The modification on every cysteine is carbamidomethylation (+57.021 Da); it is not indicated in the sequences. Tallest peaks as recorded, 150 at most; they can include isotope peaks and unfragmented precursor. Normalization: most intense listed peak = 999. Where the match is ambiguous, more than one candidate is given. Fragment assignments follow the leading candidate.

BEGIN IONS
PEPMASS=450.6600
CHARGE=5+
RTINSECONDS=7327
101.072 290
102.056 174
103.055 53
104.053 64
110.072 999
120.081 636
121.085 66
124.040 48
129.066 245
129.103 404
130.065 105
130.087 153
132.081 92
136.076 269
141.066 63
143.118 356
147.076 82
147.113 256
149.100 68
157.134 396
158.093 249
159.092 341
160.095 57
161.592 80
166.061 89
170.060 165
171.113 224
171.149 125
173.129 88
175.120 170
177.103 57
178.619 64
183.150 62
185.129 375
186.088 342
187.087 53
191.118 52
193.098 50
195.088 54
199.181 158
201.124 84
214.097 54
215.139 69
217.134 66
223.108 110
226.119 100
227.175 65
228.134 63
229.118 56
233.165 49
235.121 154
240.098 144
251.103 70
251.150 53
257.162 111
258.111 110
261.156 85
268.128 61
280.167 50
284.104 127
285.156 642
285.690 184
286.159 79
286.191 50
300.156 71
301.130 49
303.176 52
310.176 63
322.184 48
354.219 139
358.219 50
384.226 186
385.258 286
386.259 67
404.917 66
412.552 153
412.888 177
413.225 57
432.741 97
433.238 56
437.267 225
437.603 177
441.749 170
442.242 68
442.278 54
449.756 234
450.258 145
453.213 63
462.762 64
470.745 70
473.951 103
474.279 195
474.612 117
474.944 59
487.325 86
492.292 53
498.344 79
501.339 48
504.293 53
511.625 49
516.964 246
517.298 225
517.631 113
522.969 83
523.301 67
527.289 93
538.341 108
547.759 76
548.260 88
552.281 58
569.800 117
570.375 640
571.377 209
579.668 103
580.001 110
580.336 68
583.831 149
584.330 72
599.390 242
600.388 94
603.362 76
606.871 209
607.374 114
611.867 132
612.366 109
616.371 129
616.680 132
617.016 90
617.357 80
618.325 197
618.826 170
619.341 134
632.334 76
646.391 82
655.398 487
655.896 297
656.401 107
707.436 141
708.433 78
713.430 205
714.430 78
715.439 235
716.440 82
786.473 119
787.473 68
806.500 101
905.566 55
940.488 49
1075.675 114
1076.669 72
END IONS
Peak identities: 147.11: y1, 570.38: y5, 285.69: y5^2, 707.44: y6, 354.22: y6^2, 806.50: y7, 905.57: y8, 1075.68: y10, 538.34: y10^2, 606.87: y11^2, 404.92: y11^3, 655.40: y12^2, 437.27: y12^3, 522.97: y14^3, 579.67: y16^3, 186.09: b2, 285.16: b3, 384.23: b4, 129.10: y1-H2O, 130.09: y1-NH3, 268.13: b3-NH3, 552.28: b6-NH3, 158.09: a2, 257.16: a3, 300.16: int(GLE), 504.29: int(PHGLV), 603.36: int(PHGLVV), 101.07: imm Q, 102.06: imm E, 110.07: imm H, 286.16: b3+i, 286.19: y5^2+i, 437.60: y12^3+i, 523.30: y14^3+i, 571.38: y5+i, 580.00: y16^3+i, 580.34: y16^3+2i, 607.37: y11^2+i, 655.90: y12^2+i, 656.40: y12^2+2i, 708.43: y6+i, 1076.67: y10+i
Peptide: NAVVQGLEQPHGLVVHPLRGK via the M+1 peak (good, 90%)
Formula: C100H166N32O27 | Share of listed intensity explained: 39% | Protein: Prolow-density lipoprotein receptor-related protein 1 (LRP1, Q07954) | Location: 1695-1715 | Taxon: Homo sapiens | Measured neutral mass: 2248.264 Da (M+1 peak) | Order not shown by the fragments: N1-A2, G6-L7, E8-Q9, G12-L13, P17-G20

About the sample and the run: Sampled organism(s): Homo sapiens. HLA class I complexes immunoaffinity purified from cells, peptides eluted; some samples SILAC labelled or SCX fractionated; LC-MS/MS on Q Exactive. The sample: material: cells; extract: HLA class I bound peptides (immunoprecipitation); fraction: SCX fraction 3. The peptide ions were fragmented by HCD.